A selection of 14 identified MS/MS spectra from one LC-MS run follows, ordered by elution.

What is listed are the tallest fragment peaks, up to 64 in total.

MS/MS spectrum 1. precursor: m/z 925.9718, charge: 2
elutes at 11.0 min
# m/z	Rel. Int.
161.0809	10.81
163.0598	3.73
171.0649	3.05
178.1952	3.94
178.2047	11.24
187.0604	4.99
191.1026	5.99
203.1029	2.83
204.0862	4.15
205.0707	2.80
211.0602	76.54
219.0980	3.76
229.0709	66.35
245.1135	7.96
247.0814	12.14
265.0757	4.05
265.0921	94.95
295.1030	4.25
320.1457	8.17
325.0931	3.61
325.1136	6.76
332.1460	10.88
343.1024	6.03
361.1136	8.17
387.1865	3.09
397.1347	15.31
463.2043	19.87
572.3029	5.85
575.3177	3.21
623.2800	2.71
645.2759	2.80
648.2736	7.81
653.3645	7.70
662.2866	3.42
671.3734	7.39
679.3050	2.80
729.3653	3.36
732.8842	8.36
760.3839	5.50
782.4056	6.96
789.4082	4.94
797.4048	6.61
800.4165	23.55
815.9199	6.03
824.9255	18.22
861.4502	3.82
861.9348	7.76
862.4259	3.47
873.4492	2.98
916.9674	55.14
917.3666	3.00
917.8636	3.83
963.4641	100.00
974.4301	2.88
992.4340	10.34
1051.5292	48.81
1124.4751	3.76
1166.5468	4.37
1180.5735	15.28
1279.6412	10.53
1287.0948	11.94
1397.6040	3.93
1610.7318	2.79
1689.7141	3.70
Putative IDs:
1) EKEGKVEPGPAGRQNAPS 0.98
PTMs: none
Theoretical neutral mass: 1849.9282 Da
Stretches of unproven order: G4-K5, P8-A11, G12-N15
What each peak is: 203.10 = y2, 729.37 = y7, 1180.57 = y12, 1279.64 = y13, 732.88 = y15 2+, 797.40 = y16 2+, 861.45 = y17 2+, 387.19 = b3, 572.30 = b5, 671.37 = b6, 800.42 = b7, 789.41 = b15 2+, 824.93 = b16 2+, 873.45 = b17 2+, 653.36 = b6-H2O, 782.41 = b7-H2O, 815.92 = b16-H2O 2+, 916.97 = precursor-H2O 2+

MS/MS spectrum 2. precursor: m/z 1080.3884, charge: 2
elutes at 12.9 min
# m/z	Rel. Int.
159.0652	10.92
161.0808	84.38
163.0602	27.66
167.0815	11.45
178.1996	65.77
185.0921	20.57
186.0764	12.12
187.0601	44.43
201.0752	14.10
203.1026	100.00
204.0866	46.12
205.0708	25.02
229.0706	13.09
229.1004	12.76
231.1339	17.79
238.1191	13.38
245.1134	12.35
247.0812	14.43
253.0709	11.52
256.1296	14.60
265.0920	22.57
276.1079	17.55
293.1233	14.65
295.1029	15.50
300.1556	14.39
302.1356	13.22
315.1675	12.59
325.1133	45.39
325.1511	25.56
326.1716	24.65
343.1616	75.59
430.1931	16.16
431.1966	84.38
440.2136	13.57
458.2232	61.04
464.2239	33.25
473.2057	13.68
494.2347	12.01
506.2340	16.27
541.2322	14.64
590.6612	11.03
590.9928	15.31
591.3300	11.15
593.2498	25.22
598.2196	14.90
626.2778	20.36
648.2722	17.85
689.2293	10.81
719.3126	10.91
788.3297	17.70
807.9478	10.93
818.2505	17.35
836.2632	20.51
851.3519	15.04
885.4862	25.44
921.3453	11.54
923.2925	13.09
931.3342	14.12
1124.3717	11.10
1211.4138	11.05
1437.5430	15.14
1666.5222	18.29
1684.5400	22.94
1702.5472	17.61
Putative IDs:
1) EDEGEEM[Oxidation]SSNSDDSSSPSASP 0.90
PTMs: oxidation on M7
Theoretical neutral mass: 2158.7604 Da
Stretches of unproven order: E1-E6, S9-N10, P17-A19, S20-P21
What each peak is: 203.10 = y2, 458.22 = y5, 719.31 = y8, 689.23 = b6, 836.26 = b7, 923.29 = b8, 1124.37 = b10, 1211.41 = b11, 1702.55 = b16, 185.09 = y2-H2O, 256.13 = y3-H2O, 343.16 = y4-H2O, 440.21 = y5-H2O, 818.25 = b7-H2O, 1684.54 = b16-H2O

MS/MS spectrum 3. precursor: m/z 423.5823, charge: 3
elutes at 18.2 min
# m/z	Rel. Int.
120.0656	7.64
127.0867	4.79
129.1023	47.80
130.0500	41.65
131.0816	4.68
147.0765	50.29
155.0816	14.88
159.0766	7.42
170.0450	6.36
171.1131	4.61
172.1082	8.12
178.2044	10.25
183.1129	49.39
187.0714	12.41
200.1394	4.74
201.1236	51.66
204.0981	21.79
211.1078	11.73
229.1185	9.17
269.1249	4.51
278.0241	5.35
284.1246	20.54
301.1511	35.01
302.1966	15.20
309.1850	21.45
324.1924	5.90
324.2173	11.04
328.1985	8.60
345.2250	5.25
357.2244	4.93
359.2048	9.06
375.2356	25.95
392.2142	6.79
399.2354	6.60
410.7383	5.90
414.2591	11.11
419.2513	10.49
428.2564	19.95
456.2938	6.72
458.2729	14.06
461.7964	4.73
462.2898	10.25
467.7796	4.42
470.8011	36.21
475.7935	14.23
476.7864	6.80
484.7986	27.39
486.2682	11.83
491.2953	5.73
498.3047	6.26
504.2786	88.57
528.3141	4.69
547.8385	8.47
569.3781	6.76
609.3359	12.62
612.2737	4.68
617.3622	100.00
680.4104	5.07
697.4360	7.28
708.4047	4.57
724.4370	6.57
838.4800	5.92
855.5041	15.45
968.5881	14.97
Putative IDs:
1) KAGAKIQSALPGQ 0.99
PTMs: none
Theoretical neutral mass: 1267.7248 Da
Stretches of unproven order: K1-A2, G3-A4, S8-A9
What each peak is: 147.08 = y1, 204.10 = y2, 301.15 = y3, 200.14 = b2, 328.20 = b4, 456.29 = b5, 569.38 = b6, 697.44 = b7, 855.50 = b9, 428.26 = b9 2+, 968.59 = b10, 484.80 = b10 2+, 130.05 = y1-NH3, 187.07 = y2-NH3, 284.12 = y3-NH3, 183.11 = b2-NH3, 680.41 = b7-NH3, 838.48 = b9-NH3, 419.25 = b9-H2O 2+, 475.79 = b10-H2O 2+

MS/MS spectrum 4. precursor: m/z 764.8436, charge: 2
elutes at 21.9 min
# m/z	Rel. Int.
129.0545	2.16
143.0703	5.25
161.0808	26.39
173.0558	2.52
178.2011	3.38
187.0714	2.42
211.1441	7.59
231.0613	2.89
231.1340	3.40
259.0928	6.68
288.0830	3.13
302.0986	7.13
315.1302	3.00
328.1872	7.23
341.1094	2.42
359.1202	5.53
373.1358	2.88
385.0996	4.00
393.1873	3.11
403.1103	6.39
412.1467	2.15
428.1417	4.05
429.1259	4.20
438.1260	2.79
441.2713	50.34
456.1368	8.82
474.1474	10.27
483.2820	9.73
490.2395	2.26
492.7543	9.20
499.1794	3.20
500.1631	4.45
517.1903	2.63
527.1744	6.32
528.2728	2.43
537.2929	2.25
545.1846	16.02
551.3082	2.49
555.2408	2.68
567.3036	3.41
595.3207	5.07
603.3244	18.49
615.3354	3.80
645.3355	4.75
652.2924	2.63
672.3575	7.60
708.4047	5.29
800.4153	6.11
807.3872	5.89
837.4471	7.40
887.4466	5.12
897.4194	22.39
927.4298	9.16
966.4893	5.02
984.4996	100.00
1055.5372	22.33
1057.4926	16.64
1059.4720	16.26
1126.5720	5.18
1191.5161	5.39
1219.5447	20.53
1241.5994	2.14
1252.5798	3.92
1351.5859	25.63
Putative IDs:
1) GDDDAAPSGAGPKIEE 0.99
PTMs: none
Theoretical neutral mass: 1527.6689 Da
Stretches of unproven order: G1-D2, G9-A10, P12-I14
What each peak is: 615.34 = y5, 672.36 = y6, 800.42 = y8, 887.45 = y9, 984.50 = y10, 492.75 = y10 2+, 1055.54 = y11, 528.27 = y11 2+, 1126.57 = y12, 1241.60 = y13, 173.06 = b2, 288.08 = b3, 403.11 = b4, 474.15 = b5, 545.18 = b6, 1252.58 = b14, 259.09 = y2-H2O, 966.49 = y10-H2O, 385.10 = b4-H2O, 456.14 = b5-H2O, 527.17 = b6-H2O, 517.19 = a6, 187.07 = internal DA, 231.06 = internal DD, 302.10 = internal DDA, 373.14 = internal DDAA

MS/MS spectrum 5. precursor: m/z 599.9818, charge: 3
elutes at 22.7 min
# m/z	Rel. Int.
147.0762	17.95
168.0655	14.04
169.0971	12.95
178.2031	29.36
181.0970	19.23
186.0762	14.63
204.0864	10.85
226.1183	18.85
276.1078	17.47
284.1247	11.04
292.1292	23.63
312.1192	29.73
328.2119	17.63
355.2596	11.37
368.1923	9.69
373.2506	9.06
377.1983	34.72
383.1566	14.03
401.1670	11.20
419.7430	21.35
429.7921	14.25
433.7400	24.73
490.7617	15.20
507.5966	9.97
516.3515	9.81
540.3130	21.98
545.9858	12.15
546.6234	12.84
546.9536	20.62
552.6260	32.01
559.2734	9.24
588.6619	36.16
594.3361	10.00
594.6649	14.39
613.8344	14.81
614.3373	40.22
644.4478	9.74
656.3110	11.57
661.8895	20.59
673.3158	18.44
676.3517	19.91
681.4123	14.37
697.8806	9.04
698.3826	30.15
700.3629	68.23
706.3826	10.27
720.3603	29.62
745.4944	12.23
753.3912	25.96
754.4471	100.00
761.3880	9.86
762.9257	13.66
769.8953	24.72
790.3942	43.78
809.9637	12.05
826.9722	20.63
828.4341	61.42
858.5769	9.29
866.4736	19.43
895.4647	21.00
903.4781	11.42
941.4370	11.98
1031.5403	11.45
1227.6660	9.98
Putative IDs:
1) AAPQKSSGPAINTDDKVV 0.90
PTMs: none
Theoretical neutral mass: 1796.9268 Da
Stretches of unproven order: P3-Q4, K5-A10, T13-V18
What each peak is: 676.35 = y6, 790.39 = y7, 903.48 = y8, 828.43 = y16 2+, 552.63 = y16 3+, 368.19 = b4, 895.46 = b10
Likely interfering peptide: YQGKYTAEITKKLKQ, charge 3, m/z 600.34; its peaks: 147.08 = y1, 292.13 = b2, 516.35 = y4, 644.45 = y5, 745.49 = y6, 858.58 = y7, 941.44 = b8

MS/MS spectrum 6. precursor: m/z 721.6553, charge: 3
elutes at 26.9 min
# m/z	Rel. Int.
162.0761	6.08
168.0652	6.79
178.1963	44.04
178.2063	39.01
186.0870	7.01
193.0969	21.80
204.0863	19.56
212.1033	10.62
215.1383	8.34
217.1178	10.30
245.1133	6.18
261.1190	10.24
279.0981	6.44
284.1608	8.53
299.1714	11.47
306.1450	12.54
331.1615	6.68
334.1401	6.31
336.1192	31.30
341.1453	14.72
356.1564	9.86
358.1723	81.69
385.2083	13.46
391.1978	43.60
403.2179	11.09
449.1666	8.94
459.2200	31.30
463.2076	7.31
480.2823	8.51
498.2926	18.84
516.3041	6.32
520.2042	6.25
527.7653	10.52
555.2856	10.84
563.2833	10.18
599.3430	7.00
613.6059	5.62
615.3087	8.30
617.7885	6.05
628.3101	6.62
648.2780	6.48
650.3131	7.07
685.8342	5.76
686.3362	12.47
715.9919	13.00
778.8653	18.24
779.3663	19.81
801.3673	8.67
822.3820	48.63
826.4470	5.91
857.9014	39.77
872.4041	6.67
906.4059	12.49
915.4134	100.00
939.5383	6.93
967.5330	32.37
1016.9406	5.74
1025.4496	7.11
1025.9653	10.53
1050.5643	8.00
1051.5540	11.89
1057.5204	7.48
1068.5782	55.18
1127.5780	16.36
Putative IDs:
1) [Acetyl]-AGYDASDAANQGKADAHRTMA 0.99
PTMs: acetylation on the N-terminus
Theoretical neutral mass: 2161.9447 Da
Stretches of unproven order: G2-Y3, D7-A8, N10-Q11, G12-K13, H17-A21
What each peak is: 615.31 = y5, 686.34 = y6, 801.37 = y7, 872.40 = y8, 1057.52 = y10, 650.31 = y12 2+, 685.83 = y13 2+, 778.87 = y15 2+, 822.38 = y16 2+, 857.90 = y17 2+, 915.41 = y18 2+, 1025.45 = y20 2+, 334.14 = b3, 449.17 = b4, 520.20 = b5, 906.41 = y18-H2O 2+, 1016.94 = y20-NH3 2+, 306.15 = a3, 336.12 = internal GYD, 779.37 = y15 2+ isotope

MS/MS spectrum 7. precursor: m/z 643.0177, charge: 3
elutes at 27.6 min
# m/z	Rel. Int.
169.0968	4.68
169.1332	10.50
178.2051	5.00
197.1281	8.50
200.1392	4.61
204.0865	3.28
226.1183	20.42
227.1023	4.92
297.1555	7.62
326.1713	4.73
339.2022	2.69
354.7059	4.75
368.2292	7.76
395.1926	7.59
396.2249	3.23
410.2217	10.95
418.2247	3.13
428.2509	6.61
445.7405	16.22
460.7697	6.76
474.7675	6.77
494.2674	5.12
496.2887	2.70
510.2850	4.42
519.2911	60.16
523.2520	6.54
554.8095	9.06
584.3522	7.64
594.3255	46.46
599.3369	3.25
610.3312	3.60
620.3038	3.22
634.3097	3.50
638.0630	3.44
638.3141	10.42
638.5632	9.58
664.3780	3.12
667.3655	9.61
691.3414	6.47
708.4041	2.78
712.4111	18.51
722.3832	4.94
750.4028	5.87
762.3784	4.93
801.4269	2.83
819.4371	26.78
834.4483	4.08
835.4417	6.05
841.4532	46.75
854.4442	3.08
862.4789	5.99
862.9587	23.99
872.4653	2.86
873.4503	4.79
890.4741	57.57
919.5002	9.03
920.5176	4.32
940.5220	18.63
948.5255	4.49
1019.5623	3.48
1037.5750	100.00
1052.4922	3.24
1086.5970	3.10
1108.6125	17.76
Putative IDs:
1) KAPAPEPQAPVEQRPAGLA 0.99
PTMs: none
Theoretical neutral mass: 1926.0323 Da
Stretches of unproven order: K1-A2, P3-A4, P5-E6, P7-Q8, P15-A16
What each peak is: 428.25 = y5, 584.35 = y6, 712.41 = y7, 841.45 = y8, 940.52 = y9, 1037.58 = y10, 519.29 = y10 2+, 1108.61 = y11, 554.81 = y11 2+, 667.37 = y13 2+, 200.14 = b2, 368.23 = b4, 594.33 = b6, 819.44 = b8, 410.22 = b8 2+, 890.47 = b9, 445.74 = b9 2+, 494.27 = b10 2+, 1086.60 = b11, 750.40 = b14 2+, 834.45 = b16 2+, 862.96 = b17 2+, 919.50 = b18 2+, 1019.56 = y10-H2O, 510.29 = y10-H2O 2+, 610.33 = y12-NH3 2+, 801.43 = b8-H2O, 872.47 = b9-H2O, 873.45 = b9-NH3, 854.44 = b17-NH3 2+, 862.48 = a9, 169.10 = internal AP, 169.13 = internal PV-CO, 197.13 = internal PV, 226.12 = internal PQ, 227.10 = internal PE, 297.16 = internal PQA, 326.17 = internal PVE, 339.20 = internal PAGL, 395.19 = internal PAPE, 396.22 = internal QAPV, 523.25 = internal PEPQA, 620.30 = internal PAPEPQ

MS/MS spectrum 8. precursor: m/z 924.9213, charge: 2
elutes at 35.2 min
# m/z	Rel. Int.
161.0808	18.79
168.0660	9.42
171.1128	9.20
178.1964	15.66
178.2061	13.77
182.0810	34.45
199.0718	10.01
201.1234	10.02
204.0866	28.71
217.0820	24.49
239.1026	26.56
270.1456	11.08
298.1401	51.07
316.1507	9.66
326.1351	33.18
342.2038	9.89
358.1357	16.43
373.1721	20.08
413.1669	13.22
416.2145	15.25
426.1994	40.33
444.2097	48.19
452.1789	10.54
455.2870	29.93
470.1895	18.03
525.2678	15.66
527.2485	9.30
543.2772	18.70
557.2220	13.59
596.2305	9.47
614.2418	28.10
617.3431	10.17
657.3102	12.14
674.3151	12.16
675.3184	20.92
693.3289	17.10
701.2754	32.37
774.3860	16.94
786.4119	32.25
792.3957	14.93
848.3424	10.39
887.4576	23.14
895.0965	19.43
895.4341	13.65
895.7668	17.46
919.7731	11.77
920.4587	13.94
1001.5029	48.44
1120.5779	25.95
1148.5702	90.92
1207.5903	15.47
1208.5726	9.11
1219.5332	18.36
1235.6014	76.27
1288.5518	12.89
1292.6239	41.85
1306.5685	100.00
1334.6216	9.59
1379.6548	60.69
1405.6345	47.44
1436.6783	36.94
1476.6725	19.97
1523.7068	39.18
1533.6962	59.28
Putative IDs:
1) DTVGAVSRTNFSGSGSSGY 0.99
PTMs: none
Theoretical neutral mass: 1847.8286 Da
Stretches of unproven order: D1-T2
What each peak is: 182.08 = y1, 239.10 = y2, 326.14 = y3, 413.17 = y4, 470.19 = y5, 557.22 = y6, 614.24 = y7, 701.28 = y8, 848.34 = y9, 1219.53 = y12, 1306.57 = y13, 1405.63 = y14, 1476.67 = y15, 1533.70 = y16, 217.08 = b2, 316.15 = b3, 373.17 = b4, 444.21 = b5, 543.28 = b6, 786.41 = b8, 887.46 = b9, 1001.50 = b10, 1148.57 = b11, 1235.60 = b12, 1292.62 = b13, 1379.65 = b14, 1436.68 = b15, 1523.71 = b16, 452.18 = y5-H2O, 596.23 = y7-H2O, 1288.55 = y13-H2O, 199.07 = b2-H2O, 298.14 = b3-H2O, 426.20 = b5-H2O, 525.27 = b6-H2O, 416.21 = a5, 1120.58 = a11, 171.11 = internal AV, 201.12 = internal TV

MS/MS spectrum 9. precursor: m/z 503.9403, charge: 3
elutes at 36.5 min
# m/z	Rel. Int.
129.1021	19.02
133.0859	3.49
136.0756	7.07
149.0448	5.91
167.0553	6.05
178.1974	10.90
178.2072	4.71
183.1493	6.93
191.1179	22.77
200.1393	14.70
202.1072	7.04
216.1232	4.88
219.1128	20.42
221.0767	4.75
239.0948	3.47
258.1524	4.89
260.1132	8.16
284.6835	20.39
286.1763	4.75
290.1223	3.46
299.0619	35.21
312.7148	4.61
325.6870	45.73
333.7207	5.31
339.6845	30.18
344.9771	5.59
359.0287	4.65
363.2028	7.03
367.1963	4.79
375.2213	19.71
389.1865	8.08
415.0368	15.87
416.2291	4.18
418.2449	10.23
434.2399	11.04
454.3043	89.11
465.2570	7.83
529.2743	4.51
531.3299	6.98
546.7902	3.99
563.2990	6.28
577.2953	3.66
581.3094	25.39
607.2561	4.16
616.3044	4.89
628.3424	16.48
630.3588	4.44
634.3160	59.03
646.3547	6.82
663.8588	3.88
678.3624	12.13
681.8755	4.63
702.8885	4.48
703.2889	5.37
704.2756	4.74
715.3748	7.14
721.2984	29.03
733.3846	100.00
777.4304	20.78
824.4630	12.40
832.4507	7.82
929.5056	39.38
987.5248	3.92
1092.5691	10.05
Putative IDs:
1) FAAKYPVVGRVTDS 0.99
PTMs: none
Theoretical neutral mass: 1508.7987 Da
Stretches of unproven order: A3-K4, R10-T12
What each peak is: 221.08 = y2, 577.30 = y5, 634.32 = y6, 733.38 = y7, 367.20 = y7 2+, 832.45 = y8, 929.51 = y9, 465.26 = y9 2+, 1092.57 = y10, 546.79 = y10 2+, 646.35 = y12 2+, 681.88 = y13 2+, 219.11 = b2, 418.24 = b4, 581.31 = b5, 678.36 = b6, 339.68 = b6 2+, 777.43 = b7, 702.89 = b13 2+, 616.30 = y6-H2O, 715.37 = y7-H2O, 563.30 = b5-H2O, 191.12 = a2, 200.14 = internal AK, 363.20 = internal AKY, 434.24 = internal AAKY, 136.08 = immonium Y

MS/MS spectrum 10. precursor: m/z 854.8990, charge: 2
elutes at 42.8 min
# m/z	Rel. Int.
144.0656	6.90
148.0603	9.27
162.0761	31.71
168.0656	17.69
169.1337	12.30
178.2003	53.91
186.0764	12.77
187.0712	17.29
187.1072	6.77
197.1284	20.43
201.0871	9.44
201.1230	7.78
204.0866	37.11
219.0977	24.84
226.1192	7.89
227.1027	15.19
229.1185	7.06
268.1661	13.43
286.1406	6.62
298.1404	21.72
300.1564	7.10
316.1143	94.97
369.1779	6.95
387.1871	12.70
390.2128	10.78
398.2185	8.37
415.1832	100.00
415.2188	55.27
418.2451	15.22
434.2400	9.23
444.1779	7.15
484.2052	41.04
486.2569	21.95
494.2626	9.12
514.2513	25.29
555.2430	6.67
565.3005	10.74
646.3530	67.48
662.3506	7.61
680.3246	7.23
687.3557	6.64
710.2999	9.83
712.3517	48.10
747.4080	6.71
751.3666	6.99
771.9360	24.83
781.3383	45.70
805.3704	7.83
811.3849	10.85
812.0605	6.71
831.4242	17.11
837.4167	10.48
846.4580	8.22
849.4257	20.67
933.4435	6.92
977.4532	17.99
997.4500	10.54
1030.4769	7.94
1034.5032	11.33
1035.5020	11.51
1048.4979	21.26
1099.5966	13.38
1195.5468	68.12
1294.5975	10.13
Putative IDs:
1) DAEVVPEAGEPEAPVAE 0.99
PTMs: none
Theoretical neutral mass: 1707.7839 Da
Stretches of unproven order: D1-A2, P6-A8, G9-E10, P11-E12, P14-V15
What each peak is: 148.06 = y1, 219.10 = y2, 415.22 = y4, 486.26 = y5, 712.35 = y7, 1195.55 = y12, 187.07 = b2, 316.11 = b3, 415.18 = b4, 514.25 = b5, 811.38 = b8, 997.45 = b10, 201.09 = y2-H2O, 300.16 = y3-H2O, 387.19 = a4, 169.13 = internal VP-CO, 197.13 = internal VP, 201.12 = internal EV-CO, 227.10 = internal PE, 229.12 = internal EV, 268.17 = internal APV, 298.14 = internal PEA, 484.21 = internal PEAGE, 494.26 = internal PEAPV, 565.30 = internal PEAPVA

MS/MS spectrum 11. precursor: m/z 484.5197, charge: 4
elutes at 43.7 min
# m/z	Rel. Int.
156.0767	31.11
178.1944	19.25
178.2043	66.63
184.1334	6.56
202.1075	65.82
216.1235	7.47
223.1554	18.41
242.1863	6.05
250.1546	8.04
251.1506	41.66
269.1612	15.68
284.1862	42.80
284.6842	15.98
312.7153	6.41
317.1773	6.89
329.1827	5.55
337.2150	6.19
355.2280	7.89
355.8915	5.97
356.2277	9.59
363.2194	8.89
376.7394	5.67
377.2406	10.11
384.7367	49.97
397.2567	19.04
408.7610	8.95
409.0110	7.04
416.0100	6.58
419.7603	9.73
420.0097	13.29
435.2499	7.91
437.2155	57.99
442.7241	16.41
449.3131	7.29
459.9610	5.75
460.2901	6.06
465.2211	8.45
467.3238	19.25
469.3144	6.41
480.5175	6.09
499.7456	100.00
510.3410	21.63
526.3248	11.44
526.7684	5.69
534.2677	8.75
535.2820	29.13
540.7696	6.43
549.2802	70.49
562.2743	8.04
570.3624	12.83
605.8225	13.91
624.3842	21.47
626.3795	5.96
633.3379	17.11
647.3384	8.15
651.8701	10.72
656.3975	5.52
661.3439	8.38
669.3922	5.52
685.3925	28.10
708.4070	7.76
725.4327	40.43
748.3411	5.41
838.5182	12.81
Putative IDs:
1) HLADPVHNNVLTNLKIH 0.99
PTMs: none
Theoretical neutral mass: 1934.0486 Da
Stretches of unproven order: H1-L2, A3-D4, H7-N8
What each peak is: 156.08 = y1, 269.16 = y2, 397.26 = y3, 510.34 = y4, 624.38 = y5, 725.43 = y6, 363.22 = y6 2+, 838.52 = y7, 419.76 = y7 2+, 651.87 = y11 2+, 251.15 = b2, 437.22 = b4, 534.27 = b5, 633.34 = b6, 442.72 = b8 2+, 499.75 = b9 2+, 549.28 = b10 2+, 605.82 = b11 2+, 708.41 = y6-NH3, 460.29 = y8-H2O 2+, 540.77 = b10-NH3 2+, 647.34 = b12-H2O 2+, 223.16 = a2, 242.19 = internal LK, 329.18 = internal LTN, 356.23 = internal NLK, 465.22 = internal VHNN, 469.31 = internal NLKI, 562.27 = internal PVHNN, 661.34 = internal PVHNNV

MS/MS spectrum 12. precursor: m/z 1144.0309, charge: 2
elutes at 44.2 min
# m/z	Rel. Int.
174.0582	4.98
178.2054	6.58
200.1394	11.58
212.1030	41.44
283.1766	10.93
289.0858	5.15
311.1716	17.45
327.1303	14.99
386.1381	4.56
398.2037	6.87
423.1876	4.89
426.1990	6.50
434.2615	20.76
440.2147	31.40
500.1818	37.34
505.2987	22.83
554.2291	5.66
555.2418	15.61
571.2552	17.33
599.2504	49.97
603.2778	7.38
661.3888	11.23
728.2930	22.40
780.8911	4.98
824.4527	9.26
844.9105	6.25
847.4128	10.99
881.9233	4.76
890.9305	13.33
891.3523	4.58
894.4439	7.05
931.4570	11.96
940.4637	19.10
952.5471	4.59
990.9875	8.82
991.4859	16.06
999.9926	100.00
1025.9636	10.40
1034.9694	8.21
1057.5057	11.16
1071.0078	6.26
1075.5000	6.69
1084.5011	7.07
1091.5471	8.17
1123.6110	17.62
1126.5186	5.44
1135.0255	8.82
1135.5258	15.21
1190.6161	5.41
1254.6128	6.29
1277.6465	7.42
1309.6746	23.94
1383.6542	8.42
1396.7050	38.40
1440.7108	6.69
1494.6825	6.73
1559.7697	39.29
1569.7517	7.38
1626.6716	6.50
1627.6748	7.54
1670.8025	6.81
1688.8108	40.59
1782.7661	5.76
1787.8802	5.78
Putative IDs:
1) [Acetyl]-MDPNVEYSGEGNKYGVAKSVT 0.99
PTMs: acetylation on the N-terminus
Theoretical neutral mass: 2286.0474 Da
Stretches of unproven order: G9-E10, G11-N12, G15-V16, K18-S19
What each peak is: 434.26 = y4, 505.30 = y5, 661.39 = y7, 824.45 = y8, 952.55 = y9, 1123.61 = y11, 1309.67 = y13, 1396.71 = y14, 1559.77 = y15, 1688.81 = y16, 844.91 = y16 2+, 1787.88 = y17, 894.44 = y17 2+, 999.99 = y19 2+, 1057.51 = y20 2+, 174.06 = b1, 289.09 = b2, 386.14 = b3, 500.18 = b4, 599.25 = b5, 728.29 = b6, 891.35 = b7, 1626.67 = b14, 1782.77 = b16, 1034.97 = b19 2+, 1084.50 = b20 2+, 1670.80 = y16-H2O, 990.99 = y19-H2O 2+, 991.49 = y19-NH3 2+, 1025.96 = b19-H2O 2+, 1075.50 = b20-H2O 2+, 571.26 = a5, 1135.03 = precursor-H2O 2+, 1135.53 = precursor-NH3 2+, 200.14 = internal AK, 212.10 = internal PN, 311.17 = internal PNV, 327.13 = internal DPN, 426.20 = internal DPNV, 440.21 = internal PNVE, 603.28 = internal PNVEY, 1627.67 = b14 isotope

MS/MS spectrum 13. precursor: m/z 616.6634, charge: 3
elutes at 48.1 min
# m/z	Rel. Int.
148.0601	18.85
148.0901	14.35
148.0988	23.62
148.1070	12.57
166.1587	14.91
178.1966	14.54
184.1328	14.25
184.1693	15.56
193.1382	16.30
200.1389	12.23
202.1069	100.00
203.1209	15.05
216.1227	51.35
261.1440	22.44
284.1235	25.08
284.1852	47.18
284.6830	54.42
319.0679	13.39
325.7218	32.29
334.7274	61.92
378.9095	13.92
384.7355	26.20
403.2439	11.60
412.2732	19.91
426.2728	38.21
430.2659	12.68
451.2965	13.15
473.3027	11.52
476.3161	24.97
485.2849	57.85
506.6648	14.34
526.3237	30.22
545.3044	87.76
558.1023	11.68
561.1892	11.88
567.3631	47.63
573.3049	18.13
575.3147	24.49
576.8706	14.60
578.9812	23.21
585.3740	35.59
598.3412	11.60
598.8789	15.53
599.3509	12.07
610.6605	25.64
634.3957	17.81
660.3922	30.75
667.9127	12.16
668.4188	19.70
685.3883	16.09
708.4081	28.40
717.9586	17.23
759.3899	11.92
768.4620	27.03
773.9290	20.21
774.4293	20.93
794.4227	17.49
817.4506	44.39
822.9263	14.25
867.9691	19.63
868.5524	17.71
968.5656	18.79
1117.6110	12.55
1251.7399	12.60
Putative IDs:
1) [Acetyl]-ATSMAKVEEAKTGLKLE 0.99
PTMs: acetylation on the N-terminus
Theoretical neutral mass: 1846.9710 Da
Stretches of unproven order: A5-V7, A10-K11, T12-K15
What each peak is: 148.06 = y1, 261.14 = y2, 660.39 = y6, 430.27 = y8 2+, 1117.61 = y10, 708.41 = y13 2+, 773.93 = y14 2+, 817.45 = y15 2+, 867.97 = y16 2+, 578.98 = y16 3+, 794.42 = b15 2+, 284.12 = b3-H2O, 610.66 = precursor-H2O 3+, 774.43 = y14 2+ isotope

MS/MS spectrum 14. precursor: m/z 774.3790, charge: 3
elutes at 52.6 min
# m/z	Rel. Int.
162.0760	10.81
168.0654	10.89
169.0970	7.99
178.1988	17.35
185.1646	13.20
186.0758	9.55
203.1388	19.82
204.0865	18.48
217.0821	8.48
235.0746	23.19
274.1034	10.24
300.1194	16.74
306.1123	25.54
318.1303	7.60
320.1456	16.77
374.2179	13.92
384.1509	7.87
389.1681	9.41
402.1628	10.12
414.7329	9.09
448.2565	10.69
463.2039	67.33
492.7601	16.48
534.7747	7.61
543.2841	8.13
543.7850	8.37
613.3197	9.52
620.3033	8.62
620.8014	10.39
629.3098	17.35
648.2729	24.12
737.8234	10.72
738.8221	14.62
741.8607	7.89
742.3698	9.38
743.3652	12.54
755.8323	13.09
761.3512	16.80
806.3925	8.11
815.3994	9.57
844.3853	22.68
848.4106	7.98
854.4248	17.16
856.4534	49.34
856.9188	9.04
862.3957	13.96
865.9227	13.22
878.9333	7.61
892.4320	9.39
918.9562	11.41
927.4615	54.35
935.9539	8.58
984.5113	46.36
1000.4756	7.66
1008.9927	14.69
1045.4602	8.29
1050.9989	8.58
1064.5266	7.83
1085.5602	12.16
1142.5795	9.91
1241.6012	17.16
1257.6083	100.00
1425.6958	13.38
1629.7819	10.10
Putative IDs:
1) LVDRDSGLQTGDPAGFTATDTLA 0.99
PTMs: none
Theoretical neutral mass: 2320.1183 Da
Stretches of unproven order: L1-G7, P13-A14, A18-T21, L22-A23
What each peak is: 203.14 = y2, 1064.53 = y11, 743.37 = b7, 856.45 = b8, 984.51 = b9, 492.76 = b9 2+, 1085.56 = b10, 543.28 = b10 2+, 1142.58 = b11, 1257.61 = b12, 629.31 = b12 2+, 1425.70 = b14, 741.86 = b15 2+, 1629.78 = b16, 815.40 = b16 2+, 865.92 = b17 2+, 534.77 = b10-NH3 2+, 620.30 = b12-H2O 2+, 806.39 = b16-H2O 2+, 856.92 = b17-H2O 2+, 892.43 = b18-H2O 2+, 1000.48 = b20-H2O 2+, 1051.00 = b21-H2O 2+, 185.16 = a2, 169.10 = internal PA, 217.08 = internal TD, 274.10 = internal TGD, 300.12 = internal TDT-H2O, 318.13 = internal TDT, 389.17 = internal TATD, 402.16 = internal QTGD, 543.79 = b10 2+ isotope, 620.80 = b12-H2O 2+ isotope

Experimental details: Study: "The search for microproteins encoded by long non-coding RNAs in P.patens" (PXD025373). The analysed material came from Physcomitrium patens. Peptidomic mass spectrometry of the moss Physcomitrella patens was used to validate translation of small open reading frames predicted in long non-coding RNAs. Endogenous peptide extraction as described previously; LC-MS/MS on a Q Exactive HF. Conditions of this sample: material: gametophore; extract: endogenous peptides. No protease was used to prepare these peptides. The measurements used Q Exactive HF as the mass spectrometer and HCD for fragmentation.